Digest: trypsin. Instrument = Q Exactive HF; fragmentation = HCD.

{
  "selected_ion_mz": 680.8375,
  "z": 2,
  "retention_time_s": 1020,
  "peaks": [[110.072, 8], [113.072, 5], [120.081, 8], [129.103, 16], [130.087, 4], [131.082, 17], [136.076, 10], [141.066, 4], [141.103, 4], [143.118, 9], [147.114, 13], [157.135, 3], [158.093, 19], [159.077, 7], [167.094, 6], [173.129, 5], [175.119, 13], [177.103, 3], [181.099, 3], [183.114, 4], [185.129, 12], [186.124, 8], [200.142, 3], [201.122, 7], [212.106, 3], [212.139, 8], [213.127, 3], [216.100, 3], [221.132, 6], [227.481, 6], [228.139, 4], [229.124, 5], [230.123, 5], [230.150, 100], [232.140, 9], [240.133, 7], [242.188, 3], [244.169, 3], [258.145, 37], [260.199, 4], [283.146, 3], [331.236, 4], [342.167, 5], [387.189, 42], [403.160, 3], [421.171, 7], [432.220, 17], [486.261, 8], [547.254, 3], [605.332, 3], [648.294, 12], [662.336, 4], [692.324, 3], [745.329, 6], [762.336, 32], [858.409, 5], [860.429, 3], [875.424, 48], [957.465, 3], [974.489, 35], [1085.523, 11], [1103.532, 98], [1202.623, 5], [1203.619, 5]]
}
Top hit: (cam)-TVEVLNTDAEGR
Confidence: strong
Modifications: carbamidomethylation on the N-terminus
Monoisotopic mass: 1359.6630 Da
Error: -1.9 ppm
Explained intensity: 70%
Bond coverage: 10 of 11
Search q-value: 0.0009
Stretches of unproven order: A9-E10
Assignments: {"131.082": "a1", "158.093": "y1-NH3", "159.077": "b1", "175.119": "y1", "216.100": "internal NT", "230.150": "a2", "232.140": "y2", "240.133": "b2-H2O", "258.145": "b2", "387.189": "b3", "432.220": "y4", "486.261": "b4", "547.254": "y5", "648.294": "y6", "762.336": "y7", "858.409": "y8-NH3", "875.424": "y8", "957.465": "y9-NH3", "974.489": "y9", "1085.523": "y10-H2O", "1103.532": "y10", "1202.623": "y11", "1203.619": "y11 M+1"}